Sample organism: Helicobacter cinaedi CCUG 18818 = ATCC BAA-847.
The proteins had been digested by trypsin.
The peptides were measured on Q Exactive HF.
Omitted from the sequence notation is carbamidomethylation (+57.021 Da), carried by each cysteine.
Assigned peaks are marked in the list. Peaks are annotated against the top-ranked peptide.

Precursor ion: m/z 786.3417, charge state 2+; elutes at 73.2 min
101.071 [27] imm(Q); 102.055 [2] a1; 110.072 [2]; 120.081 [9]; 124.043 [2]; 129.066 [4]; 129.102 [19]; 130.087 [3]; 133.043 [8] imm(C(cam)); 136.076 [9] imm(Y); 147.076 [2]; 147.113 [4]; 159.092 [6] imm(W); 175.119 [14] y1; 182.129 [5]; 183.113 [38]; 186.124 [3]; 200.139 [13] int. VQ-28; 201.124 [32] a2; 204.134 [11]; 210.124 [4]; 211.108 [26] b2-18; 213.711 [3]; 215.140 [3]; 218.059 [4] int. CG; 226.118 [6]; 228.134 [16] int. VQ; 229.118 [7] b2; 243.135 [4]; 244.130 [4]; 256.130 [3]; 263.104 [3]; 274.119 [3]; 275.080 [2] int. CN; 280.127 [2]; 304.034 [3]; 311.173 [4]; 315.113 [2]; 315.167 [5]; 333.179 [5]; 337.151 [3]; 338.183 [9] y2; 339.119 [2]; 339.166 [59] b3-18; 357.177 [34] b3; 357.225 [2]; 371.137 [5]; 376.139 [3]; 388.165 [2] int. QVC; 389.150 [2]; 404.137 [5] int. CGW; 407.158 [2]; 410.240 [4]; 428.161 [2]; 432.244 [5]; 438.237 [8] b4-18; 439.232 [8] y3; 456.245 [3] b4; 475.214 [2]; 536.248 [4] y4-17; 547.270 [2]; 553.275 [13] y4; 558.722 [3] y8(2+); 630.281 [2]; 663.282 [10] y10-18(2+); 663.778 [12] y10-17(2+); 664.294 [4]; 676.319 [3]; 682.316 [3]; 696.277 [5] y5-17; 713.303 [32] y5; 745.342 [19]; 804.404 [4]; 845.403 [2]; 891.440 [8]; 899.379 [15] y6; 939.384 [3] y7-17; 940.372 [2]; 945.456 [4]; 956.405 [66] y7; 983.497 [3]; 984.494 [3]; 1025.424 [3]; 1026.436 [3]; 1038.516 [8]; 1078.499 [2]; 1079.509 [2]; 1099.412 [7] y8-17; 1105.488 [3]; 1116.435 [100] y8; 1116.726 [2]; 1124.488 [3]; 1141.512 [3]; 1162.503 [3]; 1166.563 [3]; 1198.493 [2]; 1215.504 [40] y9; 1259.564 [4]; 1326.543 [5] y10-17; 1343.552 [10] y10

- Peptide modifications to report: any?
  No, none.

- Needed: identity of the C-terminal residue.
  Residue: arginine (R).

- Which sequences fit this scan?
  EVQVCGWCNTYR
Confidence: 99%
Also possible: nothing close